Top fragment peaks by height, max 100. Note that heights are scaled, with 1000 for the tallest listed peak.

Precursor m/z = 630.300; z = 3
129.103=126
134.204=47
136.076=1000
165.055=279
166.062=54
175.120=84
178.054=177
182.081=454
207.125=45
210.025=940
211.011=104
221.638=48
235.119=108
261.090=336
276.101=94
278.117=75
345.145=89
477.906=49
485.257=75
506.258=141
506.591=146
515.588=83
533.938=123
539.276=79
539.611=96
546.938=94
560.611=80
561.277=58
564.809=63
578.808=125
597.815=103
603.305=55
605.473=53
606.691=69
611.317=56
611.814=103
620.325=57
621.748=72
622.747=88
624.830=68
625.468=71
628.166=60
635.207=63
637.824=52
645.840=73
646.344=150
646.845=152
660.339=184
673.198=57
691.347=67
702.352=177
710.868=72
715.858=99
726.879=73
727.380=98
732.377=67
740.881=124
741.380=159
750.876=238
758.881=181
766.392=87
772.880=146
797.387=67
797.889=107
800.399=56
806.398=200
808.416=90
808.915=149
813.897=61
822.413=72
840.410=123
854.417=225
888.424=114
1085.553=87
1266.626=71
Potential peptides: {"[+42.0106]-AM[+15.9949]QPHSKKRVC[+57.0215]YYY": "99%"}
Mods: acetylation on the N-terminus, oxidation on M2 and carbamidomethylation on C11
Molecular formula: C84H125N23O23S2
Matched intensity: 32%
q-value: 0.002
Neutral mass: 1887.878 Da
Stretches of unproven order: S6-C11
Ions assigned: y1 (182.08); y2 (345.15); y9 (1266.63); y10^2+ (702.35); y11^2+ (750.88); y13^2+ (888.42); b2 (261.09); b11^2+ (691.35); b12^2+ (772.88); b13^2+ (854.42); y12-NH3^2+ (806.40); imm. Y (136.08)

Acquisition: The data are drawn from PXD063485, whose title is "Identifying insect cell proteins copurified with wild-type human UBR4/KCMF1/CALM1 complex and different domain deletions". Taxonomy: Trichoplusia ni. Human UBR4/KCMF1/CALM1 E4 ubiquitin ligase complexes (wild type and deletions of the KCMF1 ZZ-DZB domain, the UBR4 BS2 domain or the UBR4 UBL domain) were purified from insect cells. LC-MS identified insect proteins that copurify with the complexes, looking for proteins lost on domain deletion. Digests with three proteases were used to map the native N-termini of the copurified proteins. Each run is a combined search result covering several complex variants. The sample: strain: High Five cells; material: purified recombinant human UBR4/KCMF1/CALM1 complex with copurified insect proteins; extract: HisTrap affinity and size-exclusion purification. Proteins were subjected to digestion with Asp-N. Recorded with HCD fragmentation (instrument: Orbitrap Exploris 480).